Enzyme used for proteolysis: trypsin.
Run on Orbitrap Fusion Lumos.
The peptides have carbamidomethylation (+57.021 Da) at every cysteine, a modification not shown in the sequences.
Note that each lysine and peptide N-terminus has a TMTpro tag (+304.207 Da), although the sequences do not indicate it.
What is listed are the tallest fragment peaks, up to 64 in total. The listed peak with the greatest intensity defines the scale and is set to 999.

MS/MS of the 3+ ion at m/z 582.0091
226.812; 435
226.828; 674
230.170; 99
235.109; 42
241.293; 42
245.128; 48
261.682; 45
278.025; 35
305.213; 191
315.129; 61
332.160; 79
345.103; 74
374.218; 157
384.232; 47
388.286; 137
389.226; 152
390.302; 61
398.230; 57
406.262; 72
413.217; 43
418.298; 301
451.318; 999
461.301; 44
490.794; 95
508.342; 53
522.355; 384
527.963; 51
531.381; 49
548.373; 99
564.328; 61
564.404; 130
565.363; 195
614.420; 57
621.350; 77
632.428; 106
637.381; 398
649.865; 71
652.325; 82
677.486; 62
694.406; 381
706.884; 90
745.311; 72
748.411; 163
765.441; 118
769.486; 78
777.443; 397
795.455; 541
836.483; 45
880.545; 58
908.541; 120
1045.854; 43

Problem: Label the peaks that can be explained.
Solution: y1 +K at 451.318, y2 +A at 522.355, y2(2+) at 261.682, y3 +D at 637.381, y4 +Q at 765.441, y5 +A at 836.483, b1 +L at 418.298, b2 +F at 565.363, b3 +E at 694.406, b4 +T at 795.455, b5 +I at 908.541, y4-NH3 at 748.411, y4-H2O(2+) at 374.218, b4-H2O at 777.443, a1 at 390.302, a5 at 880.545, internal AQD at 315.129, whole tag at 305.213

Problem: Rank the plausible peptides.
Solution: LFETIAQDAK (very strong)